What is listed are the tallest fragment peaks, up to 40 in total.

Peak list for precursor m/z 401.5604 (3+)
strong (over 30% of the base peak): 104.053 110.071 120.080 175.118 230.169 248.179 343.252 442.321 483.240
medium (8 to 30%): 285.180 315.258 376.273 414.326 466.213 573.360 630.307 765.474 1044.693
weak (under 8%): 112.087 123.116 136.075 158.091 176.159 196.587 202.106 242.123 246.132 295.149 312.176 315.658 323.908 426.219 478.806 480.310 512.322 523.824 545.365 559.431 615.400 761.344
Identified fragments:
m/z 104.053: M immonium
m/z 110.071: H immonium
m/z 112.087: R-NH3 immonium
m/z 120.080: F immonium
m/z 158.091: y1-NH3
m/z 175.118: y1
m/z 230.169: intact tag
m/z 242.123: y4 2+
m/z 295.149: y2-NH3
m/z 312.176: y2
m/z 315.258: a1
m/z 315.658: y5 2+
m/z 343.252: b1
m/z 414.326: a2
m/z 426.219: y3
m/z 442.321: b2
m/z 466.213: y4-NH3
m/z 483.240: y4
m/z 545.365: a3
m/z 573.360: b3
m/z 630.307: y5
m/z 761.344: y6
Top candidate: (+229.16)-LVMFGNHR
Estimated confidence: 99%
Close rivals: none found
Mods: a TMT 6/10/11-plex tag on the N-terminus | Mass error: +0.1 ppm | Intensity explained: 78% | Backbone bonds with an ion: 7 of 7 | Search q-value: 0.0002 | Protein: Aminopeptidase NAALADL1 (NEMVEDRAFT_v1g204601, A7RZU2) | Protein positions: 430-437 | Taxon: Nematostella vectensis

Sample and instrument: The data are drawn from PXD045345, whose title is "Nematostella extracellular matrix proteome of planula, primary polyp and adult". Sample organism: Nematostella vectensis. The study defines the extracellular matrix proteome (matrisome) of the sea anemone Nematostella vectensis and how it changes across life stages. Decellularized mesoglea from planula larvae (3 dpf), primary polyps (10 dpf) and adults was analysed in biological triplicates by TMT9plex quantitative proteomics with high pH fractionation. Experimental condition: material: decellularized mesoglea (extracellular matrix). Digestion enzyme: trypsin. Instrument for these spectra: Q Exactive.